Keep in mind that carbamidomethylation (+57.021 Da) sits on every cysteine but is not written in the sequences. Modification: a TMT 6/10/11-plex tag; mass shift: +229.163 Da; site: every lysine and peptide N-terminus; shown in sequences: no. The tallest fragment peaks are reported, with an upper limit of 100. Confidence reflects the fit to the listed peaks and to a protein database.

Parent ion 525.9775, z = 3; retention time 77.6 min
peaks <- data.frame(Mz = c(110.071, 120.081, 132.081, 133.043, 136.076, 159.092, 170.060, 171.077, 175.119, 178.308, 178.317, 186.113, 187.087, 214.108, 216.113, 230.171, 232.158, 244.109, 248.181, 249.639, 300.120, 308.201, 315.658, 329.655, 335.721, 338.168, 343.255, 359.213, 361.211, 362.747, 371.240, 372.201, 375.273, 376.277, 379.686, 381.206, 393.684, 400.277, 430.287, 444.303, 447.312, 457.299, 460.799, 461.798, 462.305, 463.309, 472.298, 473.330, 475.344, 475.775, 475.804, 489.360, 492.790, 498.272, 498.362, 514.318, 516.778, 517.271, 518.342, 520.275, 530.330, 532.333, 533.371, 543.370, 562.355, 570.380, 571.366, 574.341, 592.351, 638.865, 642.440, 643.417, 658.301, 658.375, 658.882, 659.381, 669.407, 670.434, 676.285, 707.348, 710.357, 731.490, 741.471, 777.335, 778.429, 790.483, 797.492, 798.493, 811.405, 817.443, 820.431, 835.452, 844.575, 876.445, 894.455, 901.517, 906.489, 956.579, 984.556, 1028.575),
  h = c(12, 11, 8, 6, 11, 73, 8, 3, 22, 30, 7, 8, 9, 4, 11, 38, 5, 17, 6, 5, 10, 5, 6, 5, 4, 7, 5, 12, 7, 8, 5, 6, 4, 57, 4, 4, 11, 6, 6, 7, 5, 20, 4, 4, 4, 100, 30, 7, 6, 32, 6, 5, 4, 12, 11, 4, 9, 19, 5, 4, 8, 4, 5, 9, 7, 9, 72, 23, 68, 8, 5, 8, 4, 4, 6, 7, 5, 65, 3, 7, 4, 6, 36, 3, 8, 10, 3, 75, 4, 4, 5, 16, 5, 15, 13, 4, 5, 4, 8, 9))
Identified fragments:
y1: 376.277
y2: 463.309
y2 2+: 232.158
y3: 592.351
y4: 778.429
y5: 835.452
y6: 906.489
b1: 359.213
b2: 472.298
b3: 571.366
b4: 670.434
b5: 741.471
b6: 798.493
y3-H2O: 574.341
y4-NH3 2+: 381.206
y5-H2O: 817.443
a2: 444.303
a3: 543.370
a4: 642.440
internal-GW-CO: 216.113
internal-GW: 244.109
immonium W: 159.092
intact tag: 230.171
Leading candidate: EIVVAGWESK
Reliability: 0.99
PTMs: only the fixed ones
Theoretical neutral mass: 1574.9074 Da
Error: +2.1 ppm
Matched intensity: 56%
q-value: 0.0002
Stretches of unproven order: none

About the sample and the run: Source species: Arabidopsis thaliana. Conditions of this sample: strain: Col-4; material: seedlings; genotype: wild type; medium: half-strength Murashige and Skoog, 1% sucrose, agar; fraction: 5. Digestion protease: trypsin. Instrument = Orbitrap Fusion Lumos; fragmentation = HCD.